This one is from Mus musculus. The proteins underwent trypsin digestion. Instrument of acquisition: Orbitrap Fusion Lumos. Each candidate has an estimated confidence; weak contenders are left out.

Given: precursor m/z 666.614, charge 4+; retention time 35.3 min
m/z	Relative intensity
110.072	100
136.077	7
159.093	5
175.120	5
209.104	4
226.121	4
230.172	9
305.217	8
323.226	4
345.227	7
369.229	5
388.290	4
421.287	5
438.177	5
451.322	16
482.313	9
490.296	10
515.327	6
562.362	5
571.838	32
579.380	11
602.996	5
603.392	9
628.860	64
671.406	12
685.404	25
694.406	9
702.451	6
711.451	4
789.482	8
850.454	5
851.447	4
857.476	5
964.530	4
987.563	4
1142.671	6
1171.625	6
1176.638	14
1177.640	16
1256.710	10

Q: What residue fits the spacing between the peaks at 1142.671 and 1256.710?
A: They sit 114.039 apart, and that matches asparagine (N) (residue mass 114.043).

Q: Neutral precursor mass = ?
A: (m/z − 1.00728) × 4 = 2662.427 Da.

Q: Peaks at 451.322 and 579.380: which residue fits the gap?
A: The interval measures 128.058 and matches glutamine (Q), residue mass 128.059.

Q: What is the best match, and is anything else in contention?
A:
  [+304.2071]-RAPVIWDNIHANDYDQK[+304.2071] (prob. 0.99)

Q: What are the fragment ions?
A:
- immonium H, 110.072
- b8++, 628.860
- b7++, 571.838
- b9++, 685.404
- y1, 451.322
- y2, 579.380
- b8, 1256.710
- y3, 694.406
- whole tag, 305.217
- immonium Y, 136.077
- b7, 1142.671
- b2-NH3, 515.327
- int(HAND), 438.177
- y4, 857.476
- y2-NH3, 562.362
- b13+++, 602.996
- b5++, 421.287
- immonium W, 159.093
- b4-NH3, 711.451
- int(HA), 209.104

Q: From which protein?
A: Protein O-GlcNAcase (Oga, Q9EQQ9), residues 273 to 289.

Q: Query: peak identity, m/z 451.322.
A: That's y1 at m/z 451.322, in other words the last residue (K), charge 1+.

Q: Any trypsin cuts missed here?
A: 1 (after R1).